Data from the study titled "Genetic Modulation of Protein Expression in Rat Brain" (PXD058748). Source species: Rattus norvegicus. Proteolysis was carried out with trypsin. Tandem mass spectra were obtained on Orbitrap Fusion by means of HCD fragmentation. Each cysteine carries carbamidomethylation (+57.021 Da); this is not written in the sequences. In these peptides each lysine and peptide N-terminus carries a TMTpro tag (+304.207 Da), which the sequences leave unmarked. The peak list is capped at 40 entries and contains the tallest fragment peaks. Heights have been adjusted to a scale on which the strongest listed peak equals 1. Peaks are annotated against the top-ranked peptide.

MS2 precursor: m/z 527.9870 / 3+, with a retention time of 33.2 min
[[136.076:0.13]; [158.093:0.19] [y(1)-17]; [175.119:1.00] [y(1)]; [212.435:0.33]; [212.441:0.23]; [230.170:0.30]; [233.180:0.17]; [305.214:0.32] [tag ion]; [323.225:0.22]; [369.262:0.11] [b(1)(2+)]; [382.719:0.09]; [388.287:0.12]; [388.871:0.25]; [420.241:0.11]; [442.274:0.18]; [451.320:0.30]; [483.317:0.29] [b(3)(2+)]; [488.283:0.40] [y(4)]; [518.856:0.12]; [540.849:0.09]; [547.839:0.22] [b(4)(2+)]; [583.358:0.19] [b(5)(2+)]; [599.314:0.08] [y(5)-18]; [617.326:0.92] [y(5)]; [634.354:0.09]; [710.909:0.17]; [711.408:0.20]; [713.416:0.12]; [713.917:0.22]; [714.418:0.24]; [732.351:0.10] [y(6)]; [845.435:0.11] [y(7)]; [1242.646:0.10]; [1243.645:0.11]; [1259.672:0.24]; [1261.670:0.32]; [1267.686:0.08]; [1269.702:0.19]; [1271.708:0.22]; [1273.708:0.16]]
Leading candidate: KIDEALER
Conf.: near certain
Mods: only the fixed ones
Formula: C57[13C]14H122N14[15N]4O21
Theoretical neutral mass: 1580.9383 Da
Intensity explained: 43%
Organism: Rattus norvegicus
Measured neutral mass: 1580.939 Da
Order taken from the database: L6-E7